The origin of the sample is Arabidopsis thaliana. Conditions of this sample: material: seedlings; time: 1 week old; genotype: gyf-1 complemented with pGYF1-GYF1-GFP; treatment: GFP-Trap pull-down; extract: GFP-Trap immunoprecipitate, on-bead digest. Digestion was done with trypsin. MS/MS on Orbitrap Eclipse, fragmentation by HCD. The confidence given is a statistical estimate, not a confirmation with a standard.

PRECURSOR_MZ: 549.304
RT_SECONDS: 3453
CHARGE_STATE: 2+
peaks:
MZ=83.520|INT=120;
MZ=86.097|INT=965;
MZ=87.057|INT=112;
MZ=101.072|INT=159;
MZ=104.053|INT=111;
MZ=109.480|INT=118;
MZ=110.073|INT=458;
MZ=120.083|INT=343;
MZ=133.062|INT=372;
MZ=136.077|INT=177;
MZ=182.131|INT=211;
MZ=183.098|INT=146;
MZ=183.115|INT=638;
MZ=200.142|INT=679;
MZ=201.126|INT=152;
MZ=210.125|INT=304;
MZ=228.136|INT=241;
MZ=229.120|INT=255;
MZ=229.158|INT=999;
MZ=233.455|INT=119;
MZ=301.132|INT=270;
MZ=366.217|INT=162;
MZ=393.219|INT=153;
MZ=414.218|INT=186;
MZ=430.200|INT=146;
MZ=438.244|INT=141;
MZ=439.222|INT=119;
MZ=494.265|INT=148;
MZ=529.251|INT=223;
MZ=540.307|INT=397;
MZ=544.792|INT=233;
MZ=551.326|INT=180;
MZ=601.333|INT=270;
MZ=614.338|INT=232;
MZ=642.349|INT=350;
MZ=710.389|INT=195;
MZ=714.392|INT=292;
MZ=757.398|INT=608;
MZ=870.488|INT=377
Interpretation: QVIDLYHPL, probability 99%
Modified residues: none
Formula: C52H80N12O14
Matched intensity: 63%
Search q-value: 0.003
Cleavage: one end was not made by the enzyme
Residues the ladder does not order: Q1-V2, D4-Y6, P8-L9
Annotated peaks:
m/z 229.158: y2+
m/z 366.217: y3+
m/z 757.398: y6+
m/z 870.488: y7+
m/z 228.136: b2+
m/z 210.125: b2-H2O+
m/z 438.244: b4-H2O+
m/z 439.222: b4-NH3+
m/z 551.326: b5-H2O+
m/z 714.392: b6-H2O+
m/z 101.072: a1+
m/z 200.142: a2+
m/z 540.307: p-H2O++
m/z 201.126: int. ID-CO
m/z 229.120: int. ID
m/z 301.132: int. YH
m/z 414.218: int. LYH
m/z 86.097: imm. L/I
m/z 110.073: imm. H
m/z 136.077: imm. Y